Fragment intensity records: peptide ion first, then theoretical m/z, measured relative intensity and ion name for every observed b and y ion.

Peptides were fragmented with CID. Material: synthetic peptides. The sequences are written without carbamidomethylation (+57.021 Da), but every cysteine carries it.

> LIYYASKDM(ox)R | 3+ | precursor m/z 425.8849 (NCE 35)
> 175.119; 1 (y1)
> 219.094; 1 (y3^2)
> 227.175; 7 (b2)
> 283.142; 1 (y4^2)
> 322.154; 4 (y2)
> 326.658; 1 (y5^2)
> 362.176; 1 (y6^2)
> 390.239; 1 (b3)
> 420.237; 1 (b7^2)
> 437.181; 1 (y3)
> 443.708; 3 (y7^2)
> 477.750; 2 (b8^2)
> 525.240; 100 (y8^2)
> 553.302; 1 (b4)
> 565.276; 1 (y4)
> 581.782; 8 (y9^2)
> 624.339; 1 (b5)
> 652.308; 1 (y5)
> 711.371; 1 (b6)
> 723.345; 1 (y6)
> 839.466; 1 (b7)

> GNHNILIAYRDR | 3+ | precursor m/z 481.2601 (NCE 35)
> 155.069; 2 (b3^2)
> 172.072; 4 (b2)
> 175.119; 17 (y1)
> 268.632; 1 (b5^2)
> 290.146; 1 (y2)
> 305.159; 2 (y4^2)
> 309.131; 8 (b3)
> 325.174; 1 (b6^2)
> 340.677; 5 (y5^2)
> 381.716; 1 (b7^2)
> 397.219; 6 (y6^2)
> 417.235; 1 (b8^2)
> 423.173; 6 (b4)
> 453.761; 21 (y7^2)
> 498.767; 1 (b9^2)
> 510.303; 20 (y8^2)
> 536.258; 5 (b5)
> 567.325; 86 (y9^2)
> 576.817; 2 (b10^2)
> 609.310; 1 (y4)
> 634.331; 39 (b11^2)
> 635.854; 100 (y10^2)
> 649.342; 4 (b6)
> 680.347; 2 (y5)
> 762.426; 2 (b7)
> 793.432; 1 (y6)
> 833.463; 1 (b8)
> 906.516; 1 (y7)
> 1019.600; 1 (y8)

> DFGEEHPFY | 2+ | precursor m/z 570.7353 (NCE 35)
> 182.081; 8 (y1)
> 263.103; 20 (b2)
> 282.134; 1 (y4^2)
> 320.124; 4 (b3)
> 329.150; 4 (y2)
> 358.138; 2 (b6^2)
> 406.664; 4 (b7^2)
> 411.177; 3 (y6^2)
> 426.202; 10 (y3)
> 439.688; 4 (y7^2)
> 449.167; 11 (b4)
> 480.198; 8 (b8^2)
> 513.222; 13 (y8^2)
> 563.261; 1 (y4)
> 578.209; 4 (b5)
> 692.304; 24 (y5)
> 715.268; 14 (b6)
> 812.321; 7 (b7)
> 821.346; 9 (y6)
> 878.368; 100 (y7)
> 959.389; 16 (b8)
> 1025.436; 1 (y8)

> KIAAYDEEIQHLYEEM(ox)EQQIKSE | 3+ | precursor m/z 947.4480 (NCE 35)
> 274.166; 1 (b5^2)
> 313.223; 1 (b3)
> 363.187; 12 (y3)
> 384.261; 2 (b4)
> 396.200; 1 (b7^2)
> 431.219; 1 (y7^2)
> 476.271; 5 (y4)
> 517.264; 1 (b9^2)
> 547.324; 4 (b5)
> 569.258; 1 (y9^2)
> 581.293; 1 (b10^2)
> 604.330; 5 (y5)
> 649.822; 15 (b11^2)
> 662.351; 8 (b6)
> 706.364; 20 (b12^2)
> 715.311; 5 (y11^2)
> 732.389; 5 (y6)
> 787.896; 19 (b13^2)
> 791.393; 5 (b7)
> 840.383; 12 (y13^2)
> 852.417; 16 (b14^2)
> 861.431; 7 (y7)
> 904.412; 10 (y14^2)
> 916.939; 12 (b15^2)
> 920.436; 31 (b8)
> 960.954; 3 (y15^2)
> 990.456; 9 (b16^2)
> 1008.467; 5 (y8)
> 1025.475; 4 (y16^2)
> 1033.520; 7 (b9)
> 1054.978; 17 (b17^2)
> 1089.997; 8 (y17^2)
> 1119.007; 24 (b18^2)
> 1137.509; 10 (y9)
> 1147.510; 10 (y18^2)
> 1161.579; 13 (b10)
> 1183.036; 46 (b19^2)
> 1229.042; 15 (y19^2)
> 1239.578; 100 (b20^2)
> 1264.560; 18 (y20^2)
> 1266.552; 12 (y10)
> 1298.638; 5 (b11)
> 1300.079; 93 (y21^2)
> 1303.626; 14 (b21^2)
> 1356.621; 44 (y22^2)
> 1411.722; 4 (b12)
> 1429.615; 15 (y11)
> 1542.699; 5 (y12)
> 1574.785; 1 (b13)
> 1679.758; 1 (y13)
> 1703.828; 1 (b14)
> 1807.817; 1 (y14)
> 1832.870; 1 (b15)
> 1920.901; 1 (y15)
> 1979.906; 1 (b16)

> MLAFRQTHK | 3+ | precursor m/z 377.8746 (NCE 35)
> 147.113; 2 (y1)
> 193.113; 1 (y3^2)
> 245.132; 20 (b2)
> 257.143; 1 (y4^2)
> 284.172; 1 (y2)
> 310.173; 1 (b5^2)
> 316.169; 2 (b3)
> 335.193; 2 (y5^2)
> 385.219; 1 (y3)
> 408.727; 5 (y6^2)
> 424.726; 1 (b7^2)
> 463.237; 1 (b4)
> 493.255; 6 (b8^2)
> 500.788; 100 (y8^2)
> 513.278; 1 (y4)
> 619.338; 1 (b5)
> 669.379; 1 (y5)
> 747.397; 1 (b6)
> 816.448; 1 (y6)
> 848.445; 1 (b7)

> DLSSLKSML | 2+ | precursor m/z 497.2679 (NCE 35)
> 229.118; 15 (b2)
> 263.142; 18 (y2)
> 296.180; 2 (y5^2)
> 316.150; 3 (b3)
> 322.684; 2 (b6^2)
> 350.174; 1 (y3)
> 366.200; 56 (b7^2)
> 383.212; 6 (y7^2)
> 403.182; 6 (b4)
> 431.721; 53 (b8^2)
> 478.269; 7 (y4)
> 516.266; 2 (b5)
> 591.353; 2 (y5)
> 644.361; 2 (b6)
> 678.385; 5 (y6)
> 731.393; 26 (b7)
> 765.417; 12 (y7)
> 862.434; 100 (b8)
> 878.502; 1 (y8)

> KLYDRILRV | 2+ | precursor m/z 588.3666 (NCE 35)
> 242.186; 5 (b2)
> 274.187; 2 (y2)
> 328.732; 20 (y5^2)
> 386.245; 4 (y6^2)
> 387.271; 8 (y3)
> 395.235; 2 (b6^2)
> 405.250; 2 (b3)
> 467.777; 7 (y7^2)
> 500.355; 12 (y4)
> 520.277; 47 (b4)
> 524.319; 11 (y8^2)
> 529.827; 100 (b8^2)
> 656.457; 37 (y5)
> 676.378; 4 (b5)
> 771.484; 1 (y6)
> 789.462; 2 (b6)
> 902.546; 10 (b7)
> 934.547; 1 (y7)
> 1047.631; 1 (y8)
> 1058.647; 1 (b8)

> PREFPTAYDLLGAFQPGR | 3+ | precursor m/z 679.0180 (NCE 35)
> 192.106; 1 (b3^2)
> 229.130; 1 (y4^2)
> 232.140; 1 (y2)
> 254.161; 1 (b2)
> 302.664; 1 (y5^2)
> 314.166; 1 (b5^2)
> 329.193; 39 (y3)
> 338.182; 1 (y6^2)
> 364.690; 1 (b6^2)
> 366.693; 1 (y7^2)
> 383.204; 1 (b3)
> 400.208; 1 (b7^2)
> 423.235; 4 (y8^2)
> 457.252; 22 (y4)
> 479.777; 1 (y9^2)
> 481.740; 1 (b8^2)
> 530.272; 3 (b4)
> 537.291; 1 (y10^2)
> 539.254; 9 (b9^2)
> 595.796; 36 (b10^2)
> 604.320; 34 (y5)
> 618.822; 1 (y11^2)
> 627.325; 1 (b5)
> 652.338; 89 (b11^2)
> 675.357; 3 (y6)
> 704.865; 1 (y13^2)
> 716.367; 46 (b13^2)
> 728.373; 1 (b6)
> 732.379; 69 (y7)
> 789.901; 36 (b14^2)
> 799.410; 2 (b7)
> 845.463; 15 (y8)
> 853.930; 100 (b15^2)
> 902.457; 2 (b16^2)
> 958.547; 1 (y9)
> 962.473; 1 (b8)
> 969.497; 1 (y17^2)
> 1073.574; 1 (y10)
> 1077.500; 2 (b9)
> 1190.584; 3 (b10)
> 1236.637; 1 (y11)
> 1303.668; 1 (b11)
> 1360.690; 1 (b12)
> 1431.727; 1 (b13)
> 1578.795; 1 (b14)

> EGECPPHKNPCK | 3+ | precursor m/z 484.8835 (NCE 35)
> 147.113; 1 (y1)
> 187.071; 1 (b2)
> 259.623; 1 (y4^2)
> 307.143; 1 (y2)
> 316.114; 3 (b3)
> 323.671; 5 (y5^2)
> 392.200; 8 (y6^2)
> 404.158; 6 (b7^2)
> 404.196; 6 (y3)
> 440.727; 5 (y7^2)
> 468.206; 5 (b8^2)
> 476.145; 41 (b4)
> 489.253; 100 (y8^2)
> 518.239; 4 (y4)
> 525.227; 1 (b9^2)
> 569.268; 12 (y9^2)
> 573.197; 2 (b5)
> 573.753; 2 (b10^2)
> 633.790; 5 (y10^2)
> 646.334; 2 (y5)
> 653.769; 3 (b11^2)
> 662.300; 2 (y11^2)
> 670.250; 1 (b6)
> 783.393; 1 (y6)
> 880.446; 1 (y7)
> 1049.447; 1 (b9)
> 1137.529; 1 (y9)

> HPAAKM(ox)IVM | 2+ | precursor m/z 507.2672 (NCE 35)
> 150.058; 2 (y1)
> 189.100; 1 (b4^2)
> 235.119; 40 (b2)
> 249.127; 8 (y2)
> 253.148; 2 (b5^2)
> 306.156; 1 (b3)
> 319.174; 1 (y5^2)
> 362.211; 1 (y3)
> 377.193; 5 (b4)
> 383.207; 10 (b7^2)
> 390.211; 1 (y7^2)
> 432.742; 100 (b8^2)
> 438.738; 89 (y8^2)
> 637.341; 1 (y5)
> 652.324; 2 (b6)
> 708.378; 3 (y6)
> 765.408; 7 (b7)
> 779.415; 32 (y7)
> 864.476; 3 (b8)
> 876.468; 19 (y8)